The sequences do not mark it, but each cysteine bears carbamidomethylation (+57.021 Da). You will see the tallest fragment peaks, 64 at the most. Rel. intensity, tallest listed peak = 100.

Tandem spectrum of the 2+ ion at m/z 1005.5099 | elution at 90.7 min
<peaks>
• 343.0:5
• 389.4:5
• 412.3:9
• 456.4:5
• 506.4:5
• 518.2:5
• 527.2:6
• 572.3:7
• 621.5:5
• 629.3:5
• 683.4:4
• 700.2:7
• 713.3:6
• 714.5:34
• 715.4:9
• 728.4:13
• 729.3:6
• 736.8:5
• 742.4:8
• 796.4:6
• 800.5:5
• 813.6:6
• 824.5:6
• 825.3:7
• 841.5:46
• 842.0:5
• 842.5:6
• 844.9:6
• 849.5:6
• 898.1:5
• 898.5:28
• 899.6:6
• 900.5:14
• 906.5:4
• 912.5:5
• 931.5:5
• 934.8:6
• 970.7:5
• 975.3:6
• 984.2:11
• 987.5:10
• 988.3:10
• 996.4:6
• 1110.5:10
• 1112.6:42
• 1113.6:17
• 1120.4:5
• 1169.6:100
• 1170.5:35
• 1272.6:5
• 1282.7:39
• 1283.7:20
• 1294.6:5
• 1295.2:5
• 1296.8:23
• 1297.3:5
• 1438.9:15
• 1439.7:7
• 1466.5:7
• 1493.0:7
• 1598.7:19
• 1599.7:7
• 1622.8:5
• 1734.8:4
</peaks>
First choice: AQLVCGVLGPDGEPVELEK
Chance of being right: 99%
Calculated monoisotopic mass: 2009.0139 Da
Backbone bonds with an ion: 12 of 18
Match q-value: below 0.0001
From protein: Uncharacterized protein (AB1Y20_022681, A0AB34JIM2)
Residues: 131-149
Measured neutral mass: 2009.005 Da
Residues the ladder does not order: A1-L3, P10-D11, G12-E13, P14-V15, E18-K19
Peak annotations:
389.4,y3
412.3,b4
518.2,y4
572.3,b5
629.3,b6
714.5,y6
715.4,y6 isotope
728.4,b7
729.3,b7 isotope
813.6,a8
824.5,b8-NH3
841.5,b8
849.5,y16²⁺
898.5,b9
899.6,b9 isotope
900.5,y8
1110.5,b11
1112.6,y10
1113.6,y10 isotope
1169.6,y11
1170.5,y11 isotope
1282.7,y12
1283.7,y12 isotope
1296.8,b13
1438.9,y14
1439.7,y14 isotope
1493.0,b15
1598.7,y15
1599.7,y15 isotope
1734.8,b17

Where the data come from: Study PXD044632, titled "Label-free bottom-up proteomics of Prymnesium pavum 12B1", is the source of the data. Species: Prymnesium parvum. The sample: strain: 12B1; material: lyophilized cell pellet; extract: tryptic peptides (urea/SDS lysate). The peptides come from proteins digested with trypsin. Acquisition details: instrument Orbitrap Fusion, fragmentation CID. The fragment scans are low resolution (about ±0.5 m/z).